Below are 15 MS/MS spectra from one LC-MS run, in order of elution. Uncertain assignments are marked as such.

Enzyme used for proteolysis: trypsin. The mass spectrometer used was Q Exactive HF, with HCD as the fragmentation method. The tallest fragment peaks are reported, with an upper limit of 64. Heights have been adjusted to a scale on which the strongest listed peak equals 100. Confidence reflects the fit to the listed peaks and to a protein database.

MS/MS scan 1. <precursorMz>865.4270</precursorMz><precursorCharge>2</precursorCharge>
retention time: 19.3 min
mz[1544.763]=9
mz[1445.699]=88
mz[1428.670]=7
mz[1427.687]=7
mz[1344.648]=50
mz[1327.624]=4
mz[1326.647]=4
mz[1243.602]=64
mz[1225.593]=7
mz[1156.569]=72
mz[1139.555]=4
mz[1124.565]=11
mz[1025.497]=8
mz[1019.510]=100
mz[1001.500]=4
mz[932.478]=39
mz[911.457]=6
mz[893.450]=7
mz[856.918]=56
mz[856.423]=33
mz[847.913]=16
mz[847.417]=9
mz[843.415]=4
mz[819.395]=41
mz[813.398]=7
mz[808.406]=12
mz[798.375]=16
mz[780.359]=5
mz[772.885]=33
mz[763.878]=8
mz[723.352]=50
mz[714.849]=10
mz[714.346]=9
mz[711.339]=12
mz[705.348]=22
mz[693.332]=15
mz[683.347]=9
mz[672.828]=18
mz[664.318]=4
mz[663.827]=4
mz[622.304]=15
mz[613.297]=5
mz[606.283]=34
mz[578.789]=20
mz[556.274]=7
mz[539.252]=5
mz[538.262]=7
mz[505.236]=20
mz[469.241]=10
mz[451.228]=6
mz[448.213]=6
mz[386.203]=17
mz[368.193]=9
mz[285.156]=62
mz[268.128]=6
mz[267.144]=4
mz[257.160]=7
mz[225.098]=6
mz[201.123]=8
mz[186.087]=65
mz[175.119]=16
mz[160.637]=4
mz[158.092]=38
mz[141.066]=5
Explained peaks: no assignments
Interpretation: unknown
Neutral mass: 1728.839 Da

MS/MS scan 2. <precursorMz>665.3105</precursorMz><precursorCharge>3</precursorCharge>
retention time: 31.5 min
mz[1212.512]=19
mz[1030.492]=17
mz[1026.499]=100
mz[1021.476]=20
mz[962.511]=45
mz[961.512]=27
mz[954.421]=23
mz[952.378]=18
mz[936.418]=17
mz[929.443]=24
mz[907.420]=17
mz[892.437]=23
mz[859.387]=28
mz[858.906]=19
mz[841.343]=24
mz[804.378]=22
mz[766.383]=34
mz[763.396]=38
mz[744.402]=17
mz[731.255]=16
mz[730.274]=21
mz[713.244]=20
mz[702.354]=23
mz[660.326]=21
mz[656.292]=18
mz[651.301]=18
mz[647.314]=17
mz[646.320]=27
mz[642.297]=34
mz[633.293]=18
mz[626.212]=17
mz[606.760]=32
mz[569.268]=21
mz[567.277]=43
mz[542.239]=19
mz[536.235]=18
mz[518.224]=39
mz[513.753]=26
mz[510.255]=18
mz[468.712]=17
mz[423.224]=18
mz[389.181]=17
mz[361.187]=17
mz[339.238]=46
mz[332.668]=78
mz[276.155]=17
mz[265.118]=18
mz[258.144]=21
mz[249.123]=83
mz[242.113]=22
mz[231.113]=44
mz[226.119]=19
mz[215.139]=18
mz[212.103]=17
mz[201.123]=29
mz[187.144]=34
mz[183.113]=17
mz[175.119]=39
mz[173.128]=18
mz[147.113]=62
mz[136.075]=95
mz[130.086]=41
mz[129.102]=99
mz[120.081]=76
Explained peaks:
129.102,y(1)-H2O
249.123,a(2)
332.668,y(6) 2+
120.081,immonium F
147.113,y(1)
567.277,y(5)
130.086,y(1)-NH3
518.224,internal PGSFE
763.396,y(7)
606.760,b(10)-H2O 2+
859.387,b(15) 2+
646.320,y(6)-H2O
841.343,b(7)-H2O
892.437,y(8)
954.421,b(8)-H2O
242.113,internal PGS
258.144,y(2)-H2O
1021.476,y(9)
542.239,b(9)-H2O 2+
858.906,y(15) 2+
1212.512,b(10)-H2O
510.255,y(4)
656.292,b(11)-H2O 2+
423.224,y(3)
389.181,internal PGSF
276.155,y(2)
731.255,b(6)
Interpretation: EFDDHSKLEEVPGSFEK isolated at M+1
Estimated probability: 0.99
Alternatives: -
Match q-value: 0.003
Neutral mass: 1992.910 Da (M+1 peak)

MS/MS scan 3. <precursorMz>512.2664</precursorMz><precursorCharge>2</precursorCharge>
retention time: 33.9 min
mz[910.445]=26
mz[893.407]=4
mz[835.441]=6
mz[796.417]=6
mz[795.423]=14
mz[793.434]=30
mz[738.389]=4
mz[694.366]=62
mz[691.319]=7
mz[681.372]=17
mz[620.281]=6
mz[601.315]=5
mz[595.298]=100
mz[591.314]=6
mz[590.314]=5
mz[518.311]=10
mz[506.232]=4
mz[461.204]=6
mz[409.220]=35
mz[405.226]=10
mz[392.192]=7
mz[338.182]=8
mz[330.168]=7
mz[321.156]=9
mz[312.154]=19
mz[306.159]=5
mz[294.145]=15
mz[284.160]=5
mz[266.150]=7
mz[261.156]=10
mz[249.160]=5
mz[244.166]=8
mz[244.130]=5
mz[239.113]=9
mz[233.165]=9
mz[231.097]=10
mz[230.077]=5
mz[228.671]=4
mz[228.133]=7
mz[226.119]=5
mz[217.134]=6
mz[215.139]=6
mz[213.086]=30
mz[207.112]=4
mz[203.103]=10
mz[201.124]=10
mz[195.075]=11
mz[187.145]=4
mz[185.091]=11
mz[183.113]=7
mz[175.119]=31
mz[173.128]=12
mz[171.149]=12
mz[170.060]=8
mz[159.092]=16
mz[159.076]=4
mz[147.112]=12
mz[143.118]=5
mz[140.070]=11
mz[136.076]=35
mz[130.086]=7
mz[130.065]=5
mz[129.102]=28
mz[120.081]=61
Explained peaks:
136.076,immonium Y
175.119,y(1)
910.445,y(7)
681.372,y(5)
795.423,y(6)
201.124,a(2)
518.311,y(4)
405.226,y(3)
306.159,y(2)
893.407,y(7)-NH3
Interpretation: LN(+0.98)NYLVMR
Estimated probability: 0.85
Alternatives: LNN(+0.98)YLVMR (0.10)
The fragments leave the site open.
Neutral mass: 1022.518 Da

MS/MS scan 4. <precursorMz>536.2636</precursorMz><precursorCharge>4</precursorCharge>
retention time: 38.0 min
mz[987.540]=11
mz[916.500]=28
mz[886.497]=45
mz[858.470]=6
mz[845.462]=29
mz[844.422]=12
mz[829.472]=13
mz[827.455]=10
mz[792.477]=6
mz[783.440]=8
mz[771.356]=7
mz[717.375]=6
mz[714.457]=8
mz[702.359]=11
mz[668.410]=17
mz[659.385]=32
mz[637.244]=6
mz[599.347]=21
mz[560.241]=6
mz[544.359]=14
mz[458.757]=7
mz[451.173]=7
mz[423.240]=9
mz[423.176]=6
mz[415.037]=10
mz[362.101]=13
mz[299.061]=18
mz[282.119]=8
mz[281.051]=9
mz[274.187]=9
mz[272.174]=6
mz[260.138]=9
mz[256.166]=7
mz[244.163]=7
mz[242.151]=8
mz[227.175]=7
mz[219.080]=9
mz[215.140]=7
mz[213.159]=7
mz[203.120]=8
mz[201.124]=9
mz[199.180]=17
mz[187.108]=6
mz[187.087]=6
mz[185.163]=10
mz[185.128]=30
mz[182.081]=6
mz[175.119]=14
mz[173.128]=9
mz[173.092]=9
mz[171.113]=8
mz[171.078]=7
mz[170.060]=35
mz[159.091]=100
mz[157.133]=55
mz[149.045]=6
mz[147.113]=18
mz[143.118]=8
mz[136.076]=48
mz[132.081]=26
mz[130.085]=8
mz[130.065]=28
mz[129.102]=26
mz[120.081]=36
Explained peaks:
159.091,immonium W
659.385,y(5)
845.462,y(6)
916.500,y(7)
129.102,y(1)-H2O
147.113,y(1)
544.359,y(4)
987.540,y(8)
827.455,y(6)-H2O
423.240,y(6) 2+
282.119,internal SGH
130.085,y(1)-NH3
458.757,y(7) 2+
Interpretation: WSGHWLGDNTAAWDQLRK isolated at M+1
Estimated probability: 0.90
Alternatives: -
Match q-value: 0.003
Neutral mass: 2141.025 Da (M+1 peak)

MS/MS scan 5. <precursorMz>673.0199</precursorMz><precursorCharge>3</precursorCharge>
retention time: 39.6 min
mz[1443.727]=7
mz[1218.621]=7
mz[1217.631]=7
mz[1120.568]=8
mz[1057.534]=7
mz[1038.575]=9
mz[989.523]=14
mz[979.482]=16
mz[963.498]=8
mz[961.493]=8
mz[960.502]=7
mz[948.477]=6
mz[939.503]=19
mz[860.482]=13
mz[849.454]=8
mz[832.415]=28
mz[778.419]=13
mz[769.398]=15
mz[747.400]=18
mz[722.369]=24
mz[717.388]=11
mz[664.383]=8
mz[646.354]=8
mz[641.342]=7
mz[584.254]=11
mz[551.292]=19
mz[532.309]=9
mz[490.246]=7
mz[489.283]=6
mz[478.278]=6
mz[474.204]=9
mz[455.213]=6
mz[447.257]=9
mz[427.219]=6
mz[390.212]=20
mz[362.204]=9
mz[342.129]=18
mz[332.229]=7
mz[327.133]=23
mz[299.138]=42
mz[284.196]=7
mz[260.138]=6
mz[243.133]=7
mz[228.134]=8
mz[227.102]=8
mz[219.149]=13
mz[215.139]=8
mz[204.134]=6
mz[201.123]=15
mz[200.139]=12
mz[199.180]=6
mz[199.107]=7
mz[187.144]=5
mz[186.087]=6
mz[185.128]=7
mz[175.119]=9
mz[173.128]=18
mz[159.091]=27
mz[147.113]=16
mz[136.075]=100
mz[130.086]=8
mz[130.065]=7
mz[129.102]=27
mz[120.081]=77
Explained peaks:
136.075,immonium Y
120.081,immonium F
832.415,y(8)
129.102,y(1)-H2O
939.503,b(8)
979.482,y(9)
147.113,y(1)
769.398,b(6)
200.139,a(2)
717.388,y(7)
1038.575,b(9)
362.204,y(3)
532.309,y(5)
130.086,y(1)-NH3
228.134,b(2)
490.246,y(9) 2+
641.342,b(5)
186.087,internal GQ
478.278,b(4)
Interpretation: NLLHYQIGVFN(+0.98)GQGINTK
Estimated probability: 0.99
Alternatives: -
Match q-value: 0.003
Neutral mass: 2016.038 Da

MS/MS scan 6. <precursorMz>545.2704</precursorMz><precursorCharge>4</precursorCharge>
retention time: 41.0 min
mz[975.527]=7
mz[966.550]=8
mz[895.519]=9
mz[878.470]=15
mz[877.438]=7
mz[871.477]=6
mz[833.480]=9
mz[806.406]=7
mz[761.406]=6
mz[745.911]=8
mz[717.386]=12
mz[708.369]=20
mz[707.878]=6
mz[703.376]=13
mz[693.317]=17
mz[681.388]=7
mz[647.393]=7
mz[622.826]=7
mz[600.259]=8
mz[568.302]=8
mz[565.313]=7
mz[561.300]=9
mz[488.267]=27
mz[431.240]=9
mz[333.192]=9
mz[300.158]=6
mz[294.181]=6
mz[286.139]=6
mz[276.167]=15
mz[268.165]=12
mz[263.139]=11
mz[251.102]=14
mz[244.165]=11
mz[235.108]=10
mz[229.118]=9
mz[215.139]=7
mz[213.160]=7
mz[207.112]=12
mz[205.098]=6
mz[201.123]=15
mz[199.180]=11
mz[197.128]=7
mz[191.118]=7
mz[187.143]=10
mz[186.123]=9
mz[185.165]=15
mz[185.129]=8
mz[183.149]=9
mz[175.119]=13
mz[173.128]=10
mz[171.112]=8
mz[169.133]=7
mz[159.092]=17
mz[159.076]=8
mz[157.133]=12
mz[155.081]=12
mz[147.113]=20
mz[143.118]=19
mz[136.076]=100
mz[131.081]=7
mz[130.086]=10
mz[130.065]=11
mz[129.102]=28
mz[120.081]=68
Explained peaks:
136.076,immonium Y
120.081,immonium F
129.102,y(1)-H2O
147.113,y(1)
201.123,a(2)
130.086,y(1)-NH3
431.240,y(3)
229.118,b(2)
895.519,y(7)
600.259,b(5)
568.302,y(4)
966.550,y(8)
622.826,y(10) 2+
681.388,y(5)
565.313,y(9) 2+
294.181,y(2)
286.139,internal GLD
707.878,y(12) 2+
Interpretation: IDNQEYGLDYATLLHHFK isolated at M+1
Estimated probability: 0.95
Alternatives: -
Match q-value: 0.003
Neutral mass: 2177.052 Da (M+1 peak)

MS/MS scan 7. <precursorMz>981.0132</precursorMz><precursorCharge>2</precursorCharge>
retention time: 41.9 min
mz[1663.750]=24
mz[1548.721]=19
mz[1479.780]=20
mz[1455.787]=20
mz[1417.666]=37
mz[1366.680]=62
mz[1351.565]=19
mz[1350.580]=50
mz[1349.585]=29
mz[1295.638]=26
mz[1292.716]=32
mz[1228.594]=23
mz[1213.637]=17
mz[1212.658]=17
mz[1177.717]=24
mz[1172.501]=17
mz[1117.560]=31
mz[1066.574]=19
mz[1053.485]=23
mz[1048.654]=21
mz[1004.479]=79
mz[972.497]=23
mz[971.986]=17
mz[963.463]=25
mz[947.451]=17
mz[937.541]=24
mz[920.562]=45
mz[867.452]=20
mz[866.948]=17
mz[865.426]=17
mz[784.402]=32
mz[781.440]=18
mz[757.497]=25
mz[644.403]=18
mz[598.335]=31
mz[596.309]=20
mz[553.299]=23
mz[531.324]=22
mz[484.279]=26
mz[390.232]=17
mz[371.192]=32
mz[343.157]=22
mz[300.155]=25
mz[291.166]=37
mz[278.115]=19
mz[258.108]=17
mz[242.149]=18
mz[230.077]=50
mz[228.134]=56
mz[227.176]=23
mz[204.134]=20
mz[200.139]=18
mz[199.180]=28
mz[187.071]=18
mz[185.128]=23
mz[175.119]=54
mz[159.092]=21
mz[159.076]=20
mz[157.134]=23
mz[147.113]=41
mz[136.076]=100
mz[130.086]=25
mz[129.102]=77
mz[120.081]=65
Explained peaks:
136.076,immonium Y
228.134,b(2)
175.119,y(1)
920.562,y(8)
1292.716,y(11)
757.497,y(7)
1177.717,y(10)
531.324,y(5)
1048.654,y(9)
1455.787,y(12)
867.452,y(14) 2+ iso1
200.139,a(2)
644.403,y(6)
866.948,y(14) 2+
971.986,parent-NH3 2+
Interpretation: LNYNYDEKYLLSAVVR isolated at M+1
Estimated probability: 0.50
Alternatives: LNYNYDEKYLISAVVR isolated at M+1 (0.50)
Leucine and isoleucine cannot be told apart here.
Neutral mass: 1960.012 Da (M+1 peak)

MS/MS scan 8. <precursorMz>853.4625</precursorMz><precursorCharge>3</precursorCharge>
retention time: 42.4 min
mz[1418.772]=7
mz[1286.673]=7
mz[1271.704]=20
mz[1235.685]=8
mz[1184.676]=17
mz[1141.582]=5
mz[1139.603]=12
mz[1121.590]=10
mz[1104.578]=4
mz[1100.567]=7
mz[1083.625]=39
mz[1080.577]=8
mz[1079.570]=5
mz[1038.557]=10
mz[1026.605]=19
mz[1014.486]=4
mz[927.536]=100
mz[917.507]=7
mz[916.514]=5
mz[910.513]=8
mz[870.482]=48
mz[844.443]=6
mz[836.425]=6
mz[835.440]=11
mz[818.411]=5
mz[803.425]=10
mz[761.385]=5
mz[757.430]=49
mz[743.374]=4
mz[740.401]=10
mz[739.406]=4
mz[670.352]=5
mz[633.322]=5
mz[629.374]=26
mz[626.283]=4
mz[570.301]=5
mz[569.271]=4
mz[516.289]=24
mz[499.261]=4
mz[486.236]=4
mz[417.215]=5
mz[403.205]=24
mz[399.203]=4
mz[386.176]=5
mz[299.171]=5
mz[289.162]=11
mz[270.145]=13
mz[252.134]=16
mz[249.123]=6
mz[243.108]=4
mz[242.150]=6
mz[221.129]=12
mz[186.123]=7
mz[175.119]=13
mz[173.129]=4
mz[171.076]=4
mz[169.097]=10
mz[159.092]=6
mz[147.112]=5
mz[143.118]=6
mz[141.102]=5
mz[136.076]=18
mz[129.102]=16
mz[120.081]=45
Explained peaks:
927.536,y(8)
757.430,y(6)
120.081,immonium F
1083.625,y(10)
629.374,y(5)
516.289,y(4)
403.205,y(3)
1271.704,y(12)
1026.605,y(9)
1184.676,y(11)
252.134,internal PAT-H2O
270.145,internal PAT
175.119,y(1)
221.129,internal TF-CO
1139.603,b(11)
289.162,y(2)
169.097,b(2)-NH3
1038.557,b(10)
1121.590,b(11)-H2O
740.401,y(6)-NH3
910.513,y(8)-NH3
186.123,b(2)
1418.772,y(13)
1286.673,b(12)
844.443,b(17) 2+
249.123,internal TF
242.150,internal IQ
417.215,internal PATF
141.102,b(3)-H2O 2+
570.301,b(11) 2+
299.171,internal GIQ
670.352,b(6)
386.176,y(3)-NH3
243.108,internal NQ
499.261,y(4)-NH3
Interpretation: GKLENQSLPATFSTGVGIQLLNNR isolated at M+1
Estimated probability: 0.99
Alternatives: -
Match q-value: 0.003
Neutral mass: 2557.366 Da (M+1 peak)

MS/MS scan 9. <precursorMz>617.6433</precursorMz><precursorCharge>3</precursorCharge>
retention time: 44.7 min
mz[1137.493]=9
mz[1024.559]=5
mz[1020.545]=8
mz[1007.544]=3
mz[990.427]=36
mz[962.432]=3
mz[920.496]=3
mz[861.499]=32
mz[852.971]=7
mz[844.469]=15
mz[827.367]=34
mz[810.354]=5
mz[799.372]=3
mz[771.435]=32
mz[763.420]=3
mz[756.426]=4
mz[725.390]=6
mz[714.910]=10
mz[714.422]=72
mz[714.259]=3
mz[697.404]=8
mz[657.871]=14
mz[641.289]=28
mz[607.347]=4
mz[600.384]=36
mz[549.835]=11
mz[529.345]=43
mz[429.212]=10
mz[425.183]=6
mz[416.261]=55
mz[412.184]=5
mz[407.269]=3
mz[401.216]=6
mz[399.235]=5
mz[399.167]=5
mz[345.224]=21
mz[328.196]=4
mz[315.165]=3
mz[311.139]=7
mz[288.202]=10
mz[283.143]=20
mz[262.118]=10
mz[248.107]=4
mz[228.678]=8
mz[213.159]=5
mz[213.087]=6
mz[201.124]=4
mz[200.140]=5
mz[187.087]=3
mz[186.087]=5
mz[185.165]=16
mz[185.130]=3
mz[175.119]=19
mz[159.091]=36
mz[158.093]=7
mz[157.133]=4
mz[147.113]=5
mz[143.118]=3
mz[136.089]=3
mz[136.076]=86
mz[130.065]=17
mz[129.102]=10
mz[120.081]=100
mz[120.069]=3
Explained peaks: no assignments
Interpretation: unidentified
Neutral mass: 1849.908 Da

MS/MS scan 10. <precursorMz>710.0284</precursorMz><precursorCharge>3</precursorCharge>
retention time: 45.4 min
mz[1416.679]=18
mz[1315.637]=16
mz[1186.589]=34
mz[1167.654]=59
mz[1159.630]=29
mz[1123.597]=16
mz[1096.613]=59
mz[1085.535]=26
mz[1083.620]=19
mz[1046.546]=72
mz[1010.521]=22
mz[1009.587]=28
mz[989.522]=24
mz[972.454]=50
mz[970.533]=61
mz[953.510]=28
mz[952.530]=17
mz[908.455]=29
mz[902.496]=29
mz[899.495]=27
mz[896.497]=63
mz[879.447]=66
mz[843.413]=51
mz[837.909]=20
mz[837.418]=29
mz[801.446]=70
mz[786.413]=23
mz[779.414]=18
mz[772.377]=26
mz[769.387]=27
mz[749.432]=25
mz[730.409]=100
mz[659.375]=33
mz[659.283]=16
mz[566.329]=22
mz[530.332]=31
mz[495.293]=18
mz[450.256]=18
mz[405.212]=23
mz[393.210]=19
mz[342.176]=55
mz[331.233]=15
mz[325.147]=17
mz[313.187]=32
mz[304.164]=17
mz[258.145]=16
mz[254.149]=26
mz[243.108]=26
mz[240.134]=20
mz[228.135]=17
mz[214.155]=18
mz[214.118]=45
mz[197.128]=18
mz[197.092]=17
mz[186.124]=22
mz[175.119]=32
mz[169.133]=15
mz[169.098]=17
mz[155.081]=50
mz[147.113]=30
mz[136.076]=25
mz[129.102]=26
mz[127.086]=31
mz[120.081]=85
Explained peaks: no assignments
Interpretation: not identified
Neutral mass: 2127.063 Da

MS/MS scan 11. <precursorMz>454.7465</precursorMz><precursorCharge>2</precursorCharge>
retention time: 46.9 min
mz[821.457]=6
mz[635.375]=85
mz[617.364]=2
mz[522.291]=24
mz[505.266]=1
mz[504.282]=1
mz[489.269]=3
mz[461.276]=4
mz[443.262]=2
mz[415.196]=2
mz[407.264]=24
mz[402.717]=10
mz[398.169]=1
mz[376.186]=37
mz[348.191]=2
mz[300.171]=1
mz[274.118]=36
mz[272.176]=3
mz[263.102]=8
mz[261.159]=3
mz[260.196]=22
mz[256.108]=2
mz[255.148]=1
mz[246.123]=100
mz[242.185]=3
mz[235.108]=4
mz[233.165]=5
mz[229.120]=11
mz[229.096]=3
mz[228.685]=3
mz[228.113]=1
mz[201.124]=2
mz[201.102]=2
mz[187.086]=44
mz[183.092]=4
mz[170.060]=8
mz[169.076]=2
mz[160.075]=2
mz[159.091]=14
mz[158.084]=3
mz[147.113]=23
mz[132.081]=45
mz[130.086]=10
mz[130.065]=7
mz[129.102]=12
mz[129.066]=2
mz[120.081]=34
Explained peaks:
246.123,a(2)
635.375,y(5)
376.186,internal LDF
274.118,b(2)
120.081,immonium F
522.291,y(4)
407.264,y(3)
147.113,y(1)
260.196,y(2)
159.091,immonium W
129.102,y(1)-H2O
229.120,internal LD
402.717,y(6)-NH3 2+
130.086,y(1)-NH3
263.102,internal DF
821.457,y(6)
233.165,internal FL-CO
235.108,internal DF-CO
242.185,y(2)-H2O
489.269,internal LDFL
261.159,internal FL
272.176,internal WL-CO
617.364,y(5)-H2O
415.196,internal WLD
256.108,b(2)-H2O
201.124,internal LD-CO
505.266,y(4)-NH3
504.282,y(4)-H2O
300.171,internal WL
Interpretation: SWLDFLK
Estimated probability: 0.99
Alternatives: -
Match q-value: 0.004
Neutral mass: 907.478 Da

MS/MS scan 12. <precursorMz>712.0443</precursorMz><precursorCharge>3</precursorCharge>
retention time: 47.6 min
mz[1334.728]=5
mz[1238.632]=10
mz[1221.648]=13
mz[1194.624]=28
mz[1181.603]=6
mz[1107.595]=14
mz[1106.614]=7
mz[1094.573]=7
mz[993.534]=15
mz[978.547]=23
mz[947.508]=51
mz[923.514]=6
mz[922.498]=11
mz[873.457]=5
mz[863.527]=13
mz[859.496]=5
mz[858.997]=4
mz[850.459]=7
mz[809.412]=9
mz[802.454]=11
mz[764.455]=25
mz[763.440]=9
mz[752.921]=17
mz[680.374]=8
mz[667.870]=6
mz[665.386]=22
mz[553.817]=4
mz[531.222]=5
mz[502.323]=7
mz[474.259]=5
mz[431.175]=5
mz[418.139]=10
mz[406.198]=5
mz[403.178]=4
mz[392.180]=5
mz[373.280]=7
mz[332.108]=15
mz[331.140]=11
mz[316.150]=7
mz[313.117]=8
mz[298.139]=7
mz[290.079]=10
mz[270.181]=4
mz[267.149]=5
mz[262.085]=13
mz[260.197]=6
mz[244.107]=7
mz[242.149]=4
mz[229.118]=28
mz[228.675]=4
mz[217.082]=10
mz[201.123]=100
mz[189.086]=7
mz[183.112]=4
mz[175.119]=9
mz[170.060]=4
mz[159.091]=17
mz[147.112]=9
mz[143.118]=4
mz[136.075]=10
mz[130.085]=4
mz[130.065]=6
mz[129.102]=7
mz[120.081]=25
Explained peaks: no assignments
Interpretation: not identified
Neutral mass: 2133.111 Da

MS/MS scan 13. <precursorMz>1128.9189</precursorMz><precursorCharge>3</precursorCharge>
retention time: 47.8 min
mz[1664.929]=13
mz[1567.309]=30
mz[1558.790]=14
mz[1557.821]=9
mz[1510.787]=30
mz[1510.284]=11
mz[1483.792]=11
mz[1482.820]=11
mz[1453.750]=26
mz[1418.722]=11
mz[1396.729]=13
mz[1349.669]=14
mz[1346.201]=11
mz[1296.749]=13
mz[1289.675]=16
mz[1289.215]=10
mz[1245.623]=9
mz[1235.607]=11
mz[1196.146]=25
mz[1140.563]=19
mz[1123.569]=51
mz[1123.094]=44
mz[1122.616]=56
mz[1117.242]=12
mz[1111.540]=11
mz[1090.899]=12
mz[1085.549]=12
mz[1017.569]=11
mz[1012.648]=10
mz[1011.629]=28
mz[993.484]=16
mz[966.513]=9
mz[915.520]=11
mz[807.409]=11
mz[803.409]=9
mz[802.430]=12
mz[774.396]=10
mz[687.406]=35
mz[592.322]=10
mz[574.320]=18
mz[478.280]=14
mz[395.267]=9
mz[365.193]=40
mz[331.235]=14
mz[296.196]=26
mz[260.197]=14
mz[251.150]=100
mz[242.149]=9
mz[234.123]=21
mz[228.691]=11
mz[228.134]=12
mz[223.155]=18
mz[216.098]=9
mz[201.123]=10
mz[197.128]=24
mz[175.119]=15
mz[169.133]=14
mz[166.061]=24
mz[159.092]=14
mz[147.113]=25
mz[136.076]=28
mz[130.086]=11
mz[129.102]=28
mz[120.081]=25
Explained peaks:
251.150,b(2)
1122.616,y(21) 2+
365.193,b(3)
687.406,y(7)
1510.787,y(27) 2+ iso1
1567.309,y(28) 2+
129.102,y(1)-H2O
1453.750,y(26) 2+
120.081,immonium F
147.113,y(1)
1196.146,y(22) 2+
1140.563,b(9)
574.320,y(6)
223.155,a(2)
993.484,b(8)
260.197,y(2)
159.092,immonium W
478.280,b(4)
331.235,y(3)
1558.790,y(28)-NH3 2+
1396.729,y(25) 2+
1090.899,y(29) 3+
802.430,y(8)
228.134,internal NL
130.086,y(1)-NH3
1346.201,y(24) 2+
1510.284,y(27) 2+
915.520,y(9)
807.409,b(7)
592.322,b(5)
216.098,internal NT
Interpretation: LHNLNTNWFPAGSRPFIFQEVIDLGGEAIK isolated at M+1
Estimated probability: 0.98
Alternatives: -
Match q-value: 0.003
Taxon: Sus scrofa
Neutral mass: 3383.735 Da (M+1 peak)

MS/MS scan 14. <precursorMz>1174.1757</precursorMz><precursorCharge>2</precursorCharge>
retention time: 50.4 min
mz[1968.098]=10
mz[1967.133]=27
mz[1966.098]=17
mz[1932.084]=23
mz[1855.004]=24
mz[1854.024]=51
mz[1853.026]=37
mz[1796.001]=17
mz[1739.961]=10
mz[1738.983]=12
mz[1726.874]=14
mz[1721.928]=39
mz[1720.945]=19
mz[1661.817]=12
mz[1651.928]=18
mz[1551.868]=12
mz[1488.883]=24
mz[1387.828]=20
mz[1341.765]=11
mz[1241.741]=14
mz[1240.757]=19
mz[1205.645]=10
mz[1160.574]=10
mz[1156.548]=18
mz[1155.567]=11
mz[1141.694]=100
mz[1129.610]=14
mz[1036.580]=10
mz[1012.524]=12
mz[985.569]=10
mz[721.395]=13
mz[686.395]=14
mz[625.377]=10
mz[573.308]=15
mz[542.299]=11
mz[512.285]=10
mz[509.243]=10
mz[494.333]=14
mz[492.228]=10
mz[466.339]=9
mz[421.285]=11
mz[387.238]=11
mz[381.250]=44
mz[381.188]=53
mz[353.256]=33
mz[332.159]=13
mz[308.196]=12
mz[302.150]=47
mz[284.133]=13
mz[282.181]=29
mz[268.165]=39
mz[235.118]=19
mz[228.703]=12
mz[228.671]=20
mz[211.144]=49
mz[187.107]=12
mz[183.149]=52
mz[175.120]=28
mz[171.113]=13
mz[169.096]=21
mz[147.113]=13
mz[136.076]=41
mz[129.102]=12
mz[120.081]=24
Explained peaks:
1141.694,y(11)
183.149,a(2)
1854.024,y(18) iso1
211.144,b(2)
381.250,b(4)
136.076,immonium Y
1721.928,y(16)-NH3
268.165,internal PAV
1853.026,y(18)
353.256,a(4)
282.181,b(3)
175.120,y(1)
1488.883,y(14)
120.081,immonium F
169.096,internal PA
1387.828,y(13)
1720.945,y(16)-H2O
1240.757,y(12)
1651.928,y(15)
1966.098,y(19)
1796.001,y(17)
494.333,b(5)
171.113,internal AV
1738.983,y(16)
1205.645,b(12)
466.339,a(5)
Interpretation: LPAVIGGSYTFVPTTISIILAGR isolated at M+1
Estimated probability: 0.99
Alternatives: -
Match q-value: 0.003
Neutral mass: 2346.337 Da (M+1 peak)

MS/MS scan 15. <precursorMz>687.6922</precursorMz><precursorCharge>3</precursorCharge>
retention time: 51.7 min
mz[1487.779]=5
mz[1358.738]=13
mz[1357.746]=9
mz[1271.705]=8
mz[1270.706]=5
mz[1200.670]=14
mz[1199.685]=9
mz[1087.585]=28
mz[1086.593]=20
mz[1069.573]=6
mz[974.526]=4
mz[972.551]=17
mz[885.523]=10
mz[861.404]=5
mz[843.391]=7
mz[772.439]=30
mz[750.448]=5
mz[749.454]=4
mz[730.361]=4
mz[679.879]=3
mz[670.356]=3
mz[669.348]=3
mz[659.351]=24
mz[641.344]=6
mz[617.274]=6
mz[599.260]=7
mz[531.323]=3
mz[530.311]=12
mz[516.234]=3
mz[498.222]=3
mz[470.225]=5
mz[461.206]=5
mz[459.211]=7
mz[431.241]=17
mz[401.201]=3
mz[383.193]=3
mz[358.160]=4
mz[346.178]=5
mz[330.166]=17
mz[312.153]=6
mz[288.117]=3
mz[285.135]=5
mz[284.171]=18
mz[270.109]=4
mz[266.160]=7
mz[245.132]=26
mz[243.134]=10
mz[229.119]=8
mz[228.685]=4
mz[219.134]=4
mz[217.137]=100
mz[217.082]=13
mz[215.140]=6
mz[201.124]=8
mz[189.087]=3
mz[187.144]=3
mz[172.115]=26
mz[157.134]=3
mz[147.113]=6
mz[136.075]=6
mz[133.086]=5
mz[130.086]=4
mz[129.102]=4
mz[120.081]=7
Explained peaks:
217.137,a(2)
772.439,y(6)
1087.585,y(9)
245.132,b(2)
659.351,y(5)
284.171,y(2)
431.241,y(3)
330.166,internal LTD
972.551,y(8)
1200.670,y(10)
1358.738,y(12)
217.082,internal TD
530.311,y(4)
243.134,internal LE
885.523,y(7)
1271.705,y(11)
201.124,internal SL
229.119,internal DL
459.211,internal TDLE
843.391,b(8)-H2O
266.160,y(2)-H2O
120.081,immonium F
147.113,y(1)
215.140,internal LT
641.344,y(5)-H2O
1069.573,y(9)-H2O
285.135,internal FH
1487.779,y(13)
346.178,b(3)
461.206,b(4)
861.404,b(8)
129.102,y(1)-H2O
130.086,y(1)-NH3
358.160,internal DLE
679.879,y(12) 2+
401.201,internal LESA
187.144,internal LT-CO
189.087,internal TD-CO
Interpretation: MLTDLESAIN(+0.98)SLIEVFHK
Estimated probability: 0.98
Alternatives: -
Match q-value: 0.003
Taxon: Sus scrofa
Neutral mass: 2060.055 Da